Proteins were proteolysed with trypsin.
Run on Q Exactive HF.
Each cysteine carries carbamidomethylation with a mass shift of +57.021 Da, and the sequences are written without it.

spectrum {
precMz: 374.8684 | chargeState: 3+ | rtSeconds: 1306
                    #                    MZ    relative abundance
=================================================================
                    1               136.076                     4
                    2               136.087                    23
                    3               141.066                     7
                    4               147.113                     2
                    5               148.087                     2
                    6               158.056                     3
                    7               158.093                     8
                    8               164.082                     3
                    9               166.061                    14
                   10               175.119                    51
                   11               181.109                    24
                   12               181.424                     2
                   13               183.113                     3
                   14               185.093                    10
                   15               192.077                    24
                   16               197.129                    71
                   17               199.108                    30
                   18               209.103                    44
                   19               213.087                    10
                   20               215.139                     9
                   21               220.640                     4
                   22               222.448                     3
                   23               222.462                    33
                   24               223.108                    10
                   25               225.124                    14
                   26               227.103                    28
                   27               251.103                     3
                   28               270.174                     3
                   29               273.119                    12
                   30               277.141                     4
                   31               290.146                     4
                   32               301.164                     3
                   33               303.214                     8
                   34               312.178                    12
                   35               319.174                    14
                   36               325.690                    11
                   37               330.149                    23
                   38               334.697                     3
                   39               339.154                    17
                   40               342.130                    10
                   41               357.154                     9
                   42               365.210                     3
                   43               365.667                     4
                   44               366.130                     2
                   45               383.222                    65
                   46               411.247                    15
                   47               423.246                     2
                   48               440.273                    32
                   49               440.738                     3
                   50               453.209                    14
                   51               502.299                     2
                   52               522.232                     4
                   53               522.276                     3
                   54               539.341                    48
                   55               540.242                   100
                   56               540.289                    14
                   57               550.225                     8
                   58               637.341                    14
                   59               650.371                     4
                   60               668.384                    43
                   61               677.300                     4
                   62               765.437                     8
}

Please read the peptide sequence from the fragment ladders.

Since the precursor at m/z 374.8684 has charge 3+, its neutral mass is 1121.583 Da.

Start at 19.018 (water plus a proton) and follow the y series from the C-terminus:
y1 147.113: +128.095 = K
y2 303.214: +156.101 = R
y3 440.273: +137.059 = H
y4 539.341: +99.068 = V
y5 668.384: +129.043 = E
y6 765.437: +97.053 = P
Going from the last y ion to the whole peptide (MH+): 357.15 = an open gap

These steps get as far as [gap 357.15]PEVHRK, leaving the gaps open.

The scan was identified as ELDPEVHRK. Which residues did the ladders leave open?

357.15 = ELD (calculated 357.154)
Calculated mass 1121.583 Da; observed 1121.583 Da.

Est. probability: 99%
Annotated peaks: 147.11: y1; 215.14: a2; 220.64: y3++; 225.12: b2-H2O; 270.17: y4++; 303.21: y2; 325.69: y5-H2O++; 334.70: y5++; 342.13: int DPE; 383.22: y6++; 423.25: y3-NH3; 440.27: y3; 440.74: y7++; 522.28: int EVHR; 539.34: y4; 650.37: y5-H2O; 668.38: y5; 765.44: y6